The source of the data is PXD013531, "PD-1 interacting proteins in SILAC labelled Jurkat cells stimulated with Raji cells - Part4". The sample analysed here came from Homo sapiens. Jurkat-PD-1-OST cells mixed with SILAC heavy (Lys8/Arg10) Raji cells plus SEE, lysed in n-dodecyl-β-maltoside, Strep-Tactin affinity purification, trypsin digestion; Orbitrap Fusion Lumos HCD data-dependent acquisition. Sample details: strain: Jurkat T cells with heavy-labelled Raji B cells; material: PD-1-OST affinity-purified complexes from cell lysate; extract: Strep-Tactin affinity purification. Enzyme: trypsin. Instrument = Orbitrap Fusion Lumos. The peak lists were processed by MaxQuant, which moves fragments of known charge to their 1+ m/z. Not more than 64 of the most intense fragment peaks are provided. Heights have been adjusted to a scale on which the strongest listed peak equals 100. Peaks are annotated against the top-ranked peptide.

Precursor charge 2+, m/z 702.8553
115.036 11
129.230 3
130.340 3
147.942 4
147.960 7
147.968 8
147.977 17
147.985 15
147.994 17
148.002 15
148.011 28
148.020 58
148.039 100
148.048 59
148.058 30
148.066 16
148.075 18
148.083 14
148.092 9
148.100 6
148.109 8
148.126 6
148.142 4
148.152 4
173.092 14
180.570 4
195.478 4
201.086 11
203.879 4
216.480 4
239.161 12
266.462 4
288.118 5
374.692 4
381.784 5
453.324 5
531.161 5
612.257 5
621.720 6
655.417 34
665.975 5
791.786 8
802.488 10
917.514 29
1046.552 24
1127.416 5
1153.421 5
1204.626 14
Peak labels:
| m/z | ion |
|---|---|
| 655.42 | y5 |
| 802.49 | y6 +F |
| 917.51 | y7 +D |
| 1046.55 | y8 +E |
| 1204.63 | y10 +SA |
| 201.09 | b2 +AE |
| 288.12 | b3 +S |
| 173.09 | a2 |
Putative IDs: {"AESAEDFPILFR[Label:13C(6)15N(4)]": "99%"}
Precursor mass error: -0.0 ppm; Backbone bonds with an ion: 6 of 11; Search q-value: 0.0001; Taxon: Homo sapiens; Measured neutral mass: 1403.696 Da